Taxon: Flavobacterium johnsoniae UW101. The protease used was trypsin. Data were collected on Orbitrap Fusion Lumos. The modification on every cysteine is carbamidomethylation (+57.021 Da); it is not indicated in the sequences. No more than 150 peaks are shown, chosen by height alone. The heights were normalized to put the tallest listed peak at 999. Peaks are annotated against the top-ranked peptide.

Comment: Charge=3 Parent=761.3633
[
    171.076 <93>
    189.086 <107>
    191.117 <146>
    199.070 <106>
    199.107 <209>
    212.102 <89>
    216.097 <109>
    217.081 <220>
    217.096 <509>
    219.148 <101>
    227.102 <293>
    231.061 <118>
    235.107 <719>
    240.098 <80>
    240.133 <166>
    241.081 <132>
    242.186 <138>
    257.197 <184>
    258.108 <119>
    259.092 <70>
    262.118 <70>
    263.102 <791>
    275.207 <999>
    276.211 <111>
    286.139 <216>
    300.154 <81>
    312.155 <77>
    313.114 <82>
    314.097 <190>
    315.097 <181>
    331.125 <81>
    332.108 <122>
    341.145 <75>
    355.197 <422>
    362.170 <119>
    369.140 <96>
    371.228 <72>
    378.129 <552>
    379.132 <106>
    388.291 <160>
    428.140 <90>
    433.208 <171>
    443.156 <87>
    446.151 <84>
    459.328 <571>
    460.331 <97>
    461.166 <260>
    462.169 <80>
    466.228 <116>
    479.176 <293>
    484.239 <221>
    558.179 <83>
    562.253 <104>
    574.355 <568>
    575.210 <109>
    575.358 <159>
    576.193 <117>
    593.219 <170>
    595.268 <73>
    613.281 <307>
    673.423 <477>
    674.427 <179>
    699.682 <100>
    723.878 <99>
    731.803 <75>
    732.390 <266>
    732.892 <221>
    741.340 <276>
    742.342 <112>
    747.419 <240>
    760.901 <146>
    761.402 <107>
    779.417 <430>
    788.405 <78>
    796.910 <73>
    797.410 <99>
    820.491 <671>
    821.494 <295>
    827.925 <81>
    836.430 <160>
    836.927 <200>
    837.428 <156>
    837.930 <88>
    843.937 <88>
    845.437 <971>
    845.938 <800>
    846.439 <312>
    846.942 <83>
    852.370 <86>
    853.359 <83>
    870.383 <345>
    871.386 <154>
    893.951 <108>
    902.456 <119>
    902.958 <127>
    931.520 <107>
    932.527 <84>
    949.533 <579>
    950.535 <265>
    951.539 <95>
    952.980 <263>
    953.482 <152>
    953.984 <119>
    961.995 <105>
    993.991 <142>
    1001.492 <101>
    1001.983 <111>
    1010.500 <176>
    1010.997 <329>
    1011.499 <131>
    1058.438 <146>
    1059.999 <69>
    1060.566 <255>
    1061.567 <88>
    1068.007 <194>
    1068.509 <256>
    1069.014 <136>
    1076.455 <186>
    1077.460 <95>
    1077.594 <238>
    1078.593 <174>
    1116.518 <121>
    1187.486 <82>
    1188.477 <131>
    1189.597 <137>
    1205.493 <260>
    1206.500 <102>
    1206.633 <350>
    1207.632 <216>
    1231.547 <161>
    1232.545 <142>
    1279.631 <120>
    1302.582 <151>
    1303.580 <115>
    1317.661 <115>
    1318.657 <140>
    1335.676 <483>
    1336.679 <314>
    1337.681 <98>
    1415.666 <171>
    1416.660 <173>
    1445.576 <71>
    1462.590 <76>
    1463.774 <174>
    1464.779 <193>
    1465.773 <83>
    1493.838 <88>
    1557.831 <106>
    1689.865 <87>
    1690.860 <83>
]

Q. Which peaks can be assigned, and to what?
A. {"275.207": "y2", "388.291": "y3", "459.328": "y4", "574.355": "y5", "673.423": "y6", "820.491": "y7", "949.533": "y8", "1077.594": "y9", "1206.633": "y10", "1335.676": "y11", "1463.774": "y12", "732.390": "y12^2", "796.910": "y13^2", "1689.865": "y14", "845.437": "y14^2", "902.456": "y15^2", "952.980": "y16^2", "1010.500": "y17^2", "1068.007": "y18^2", "263.102": "b2", "378.129": "b3", "479.176": "b4", "593.219": "b5", "1076.455": "b9", "1205.493": "b10", "1462.590": "b12", "731.803": "b12^2", "257.197": "y2-H2O", "931.520": "y8-H2O", "1060.566": "y9-NH3", "1317.661": "y11-H2O", "1318.657": "y11-NH3", "723.878": "y12-NH3^2", "788.405": "y13-NH3^2", "836.430": "y14-H2O^2", "836.927": "y14-NH3^2", "893.951": "y15-NH3^2", "1001.492": "y17-H2O^2", "461.166": "b4-H2O", "575.210": "b5-H2O", "576.193": "b5-NH3", "1058.438": "b9-H2O", "1187.486": "b10-H2O", "1188.477": "b10-NH3", "1445.576": "b12-NH3", "235.107": "a2", "189.086": "internal-DT-CO", "199.070": "internal-DT-H2O", "199.107": "internal-PE-CO", "212.102": "internal-NP", "216.097": "internal-TN", "217.081": "internal-DT", "227.102": "internal-PE", "231.061": "internal-DD", "240.098": "internal-EQ-H2O", "241.081": "internal-EE-H2O", "242.186": "internal-IK", "258.108": "internal-EQ", "259.092": "internal-EE", "286.139": "internal-VDA", "300.154": "internal-DAI", "313.114": "internal-DTN-H2O", "314.097": "internal-DDT-H2O", "331.125": "internal-DTN", "332.108": "internal-DDT", "341.145": "internal-NPE", "355.197": "internal-PEK", "362.170": "internal-FVD", "433.208": "internal-FVDA", "446.151": "internal-DDTN", "484.239": "internal-PEKE", "613.281": "internal-PEKEE", "741.340": "internal-PEKEEQ", "276.211": "y2+i", "379.132": "b3+i", "460.331": "y4+i", "462.169": "b4-H2O+i", "575.358": "y5+i", "674.427": "y6+i", "732.892": "y12^2+i", "742.342": "internal-PEKEEQ+i", "797.410": "y13^2+i", "821.494": "y7+i", "837.428": "y14-NH3^2+i", "837.930": "y14-NH3^2+2i", "845.938": "y14^2+i", "846.439": "y14^2+2i", "846.942": "y14^2+3i", "902.958": "y15^2+i", "932.527": "y8-H2O+i", "950.535": "y8+i", "951.539": "y8+2i", "953.482": "y16^2+i", "953.984": "y16^2+2i", "1010.997": "y17^2+i", "1011.499": "y17^2+2i", "1061.567": "y9-NH3+i", "1068.509": "y18^2+i", "1069.014": "y18^2+2i", "1077.460": "b9+i", "1078.593": "y9+i", "1206.500": "b10+i", "1207.632": "y10+i", "1336.679": "y11+i", "1337.681": "y11+2i", "1464.779": "y12+i", "1465.773": "y12+2i", "1690.860": "y14+i"}

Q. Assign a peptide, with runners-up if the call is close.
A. FDDTNPEKEEQEFVDAIKK [near certain]